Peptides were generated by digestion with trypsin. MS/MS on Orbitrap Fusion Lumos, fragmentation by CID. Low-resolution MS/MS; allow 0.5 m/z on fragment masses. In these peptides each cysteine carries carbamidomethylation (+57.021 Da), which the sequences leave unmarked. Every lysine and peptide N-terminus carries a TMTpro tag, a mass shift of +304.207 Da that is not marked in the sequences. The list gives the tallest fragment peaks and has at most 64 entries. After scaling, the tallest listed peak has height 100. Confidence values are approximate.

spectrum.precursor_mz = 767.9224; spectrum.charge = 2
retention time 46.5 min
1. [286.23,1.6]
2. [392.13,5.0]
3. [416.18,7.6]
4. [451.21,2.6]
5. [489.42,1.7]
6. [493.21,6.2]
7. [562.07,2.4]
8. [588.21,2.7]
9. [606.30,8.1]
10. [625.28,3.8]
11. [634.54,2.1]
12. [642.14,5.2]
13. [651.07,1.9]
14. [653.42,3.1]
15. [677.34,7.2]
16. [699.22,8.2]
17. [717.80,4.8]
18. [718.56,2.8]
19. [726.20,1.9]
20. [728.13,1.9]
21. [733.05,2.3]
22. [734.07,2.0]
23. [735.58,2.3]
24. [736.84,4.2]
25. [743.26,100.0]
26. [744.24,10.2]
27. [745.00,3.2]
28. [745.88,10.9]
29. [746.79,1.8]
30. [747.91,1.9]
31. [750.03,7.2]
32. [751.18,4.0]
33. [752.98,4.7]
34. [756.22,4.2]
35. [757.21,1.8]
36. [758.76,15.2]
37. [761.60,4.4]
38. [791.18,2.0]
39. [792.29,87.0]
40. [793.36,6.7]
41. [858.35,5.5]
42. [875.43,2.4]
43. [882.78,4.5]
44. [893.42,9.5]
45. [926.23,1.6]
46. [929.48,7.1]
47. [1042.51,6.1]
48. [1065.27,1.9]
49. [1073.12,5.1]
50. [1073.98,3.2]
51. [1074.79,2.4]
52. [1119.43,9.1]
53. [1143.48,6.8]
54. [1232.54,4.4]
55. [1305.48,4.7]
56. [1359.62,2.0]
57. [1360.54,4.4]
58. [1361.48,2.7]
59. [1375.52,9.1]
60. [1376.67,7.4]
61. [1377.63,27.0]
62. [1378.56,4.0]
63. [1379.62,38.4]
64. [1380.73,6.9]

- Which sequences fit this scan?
  STIADTPEIQR (0.99)

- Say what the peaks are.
  392.13 b1, 416.18 y3, 493.21 b2, 588.21 b3-H2O, 606.30 b3, 625.28 y5-NH3, 677.34 b4, 743.26 y6, 744.24 y6 isotope, 758.76 precursor-H2O++, 792.29 b5, 793.36 b5 isotope, 858.35 y7, 875.43 b6-H2O, 893.42 b6, 929.48 y8, 1042.51 y9, 1119.43 b8, 1143.48 y10, 1232.54 b9, 1360.54 b10, 1361.48 b10 isotope

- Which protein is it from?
  Nebulette (NEBL, O76041), residues 572 to 582.

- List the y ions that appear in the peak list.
  y3, y6, y7, y8, y9 and y10.

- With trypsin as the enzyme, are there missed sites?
  Count: 0.

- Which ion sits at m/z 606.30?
  Ion: b3. m/z: 606.30. Corresponds to the first 3 residues (STI), charge 1+.